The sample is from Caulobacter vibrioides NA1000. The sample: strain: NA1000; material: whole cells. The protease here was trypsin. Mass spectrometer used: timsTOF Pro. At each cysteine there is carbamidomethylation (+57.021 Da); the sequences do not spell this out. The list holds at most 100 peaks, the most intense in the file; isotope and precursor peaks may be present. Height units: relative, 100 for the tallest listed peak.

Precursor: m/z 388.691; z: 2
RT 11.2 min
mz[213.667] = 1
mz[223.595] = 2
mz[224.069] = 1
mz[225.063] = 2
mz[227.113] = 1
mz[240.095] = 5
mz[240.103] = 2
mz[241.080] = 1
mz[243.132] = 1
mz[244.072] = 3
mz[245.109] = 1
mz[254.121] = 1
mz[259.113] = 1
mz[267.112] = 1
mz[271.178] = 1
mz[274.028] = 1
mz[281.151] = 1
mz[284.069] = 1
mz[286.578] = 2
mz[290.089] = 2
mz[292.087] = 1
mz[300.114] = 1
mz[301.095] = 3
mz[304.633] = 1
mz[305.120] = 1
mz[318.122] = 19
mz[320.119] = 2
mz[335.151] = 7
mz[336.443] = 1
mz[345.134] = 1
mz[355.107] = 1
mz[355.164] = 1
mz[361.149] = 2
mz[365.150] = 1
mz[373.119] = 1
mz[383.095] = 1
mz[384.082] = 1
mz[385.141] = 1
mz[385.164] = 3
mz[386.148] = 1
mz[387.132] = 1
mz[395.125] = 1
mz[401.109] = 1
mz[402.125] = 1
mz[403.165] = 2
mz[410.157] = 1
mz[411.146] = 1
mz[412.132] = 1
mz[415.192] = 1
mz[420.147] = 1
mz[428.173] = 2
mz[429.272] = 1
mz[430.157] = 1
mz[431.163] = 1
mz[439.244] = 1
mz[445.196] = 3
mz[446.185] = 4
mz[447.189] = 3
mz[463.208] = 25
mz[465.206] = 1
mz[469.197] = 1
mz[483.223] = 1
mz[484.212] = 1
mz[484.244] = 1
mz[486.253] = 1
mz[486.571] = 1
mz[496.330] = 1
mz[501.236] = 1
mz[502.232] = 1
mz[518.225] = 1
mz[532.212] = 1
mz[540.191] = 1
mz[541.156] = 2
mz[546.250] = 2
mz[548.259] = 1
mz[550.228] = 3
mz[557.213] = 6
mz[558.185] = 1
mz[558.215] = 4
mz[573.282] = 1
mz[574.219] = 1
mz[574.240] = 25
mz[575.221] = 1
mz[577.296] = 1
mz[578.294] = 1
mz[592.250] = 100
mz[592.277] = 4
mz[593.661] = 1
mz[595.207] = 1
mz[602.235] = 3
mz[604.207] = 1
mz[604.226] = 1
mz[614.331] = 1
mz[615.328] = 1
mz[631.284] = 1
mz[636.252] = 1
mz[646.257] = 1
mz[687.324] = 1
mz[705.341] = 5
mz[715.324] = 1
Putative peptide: AIEAGCR (prob. 60%); or AIAEGCR (prob. 15%)
Neutral mass: 775.367 Da
Annotated peaks, taking the likeliest candidate: 223.595 y4-NH3²⁺, 243.132 internal-IE, 318.122 y2-NH3, 335.151 y2, 445.196 y4-H2O, 446.185 y4-NH3, 447.189 y4-NH3 iso1, 463.208 y4, 574.240 y5-H2O, 575.221 y5-NH3, 592.250 y5, 687.324 y6-H2O, 705.341 y6